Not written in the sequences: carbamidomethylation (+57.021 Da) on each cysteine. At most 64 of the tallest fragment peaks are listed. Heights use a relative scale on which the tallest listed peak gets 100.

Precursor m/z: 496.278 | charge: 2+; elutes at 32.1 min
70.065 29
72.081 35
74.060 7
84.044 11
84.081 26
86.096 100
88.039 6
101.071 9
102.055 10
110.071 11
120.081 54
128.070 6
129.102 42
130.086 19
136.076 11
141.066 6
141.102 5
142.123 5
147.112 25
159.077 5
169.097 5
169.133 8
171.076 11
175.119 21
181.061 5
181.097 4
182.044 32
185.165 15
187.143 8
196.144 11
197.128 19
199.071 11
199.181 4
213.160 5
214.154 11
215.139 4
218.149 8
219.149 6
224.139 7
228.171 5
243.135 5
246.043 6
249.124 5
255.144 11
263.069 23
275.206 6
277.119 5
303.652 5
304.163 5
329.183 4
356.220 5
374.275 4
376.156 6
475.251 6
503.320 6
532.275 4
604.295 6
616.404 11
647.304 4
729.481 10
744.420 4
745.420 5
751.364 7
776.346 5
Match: DM(ox)LLEVKK - very strong
Molecular formula: C43H78N10O14S
Monoisotopic mass: 990.5420 Da
Matched intensity: 45%
Neutral mass: 990.541 Da
Labelled peaks: 147.112 y1, 275.206 y2, 374.275 y3, 503.320 y4, 616.404 y5, 729.481 y6, 263.069 b2, 376.156 b3, 129.102 y1-H2O, 130.086 y1-NH3, 199.071 b2-CH4SO, 88.039 a1, 356.220 internal LLE, 72.081 immonium V, 84.044 immonium E-H2O, 84.081 immonium K-NH3, 86.096 immonium L/I, 102.055 immonium E

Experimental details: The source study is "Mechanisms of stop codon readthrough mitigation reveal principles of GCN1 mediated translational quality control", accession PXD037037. Organisms in this study: Caenorhabditis elegans and Homo sapiens. Cleaved with trypsin. The spectra come from Q Exactive HF, and fragmentation was by HCD.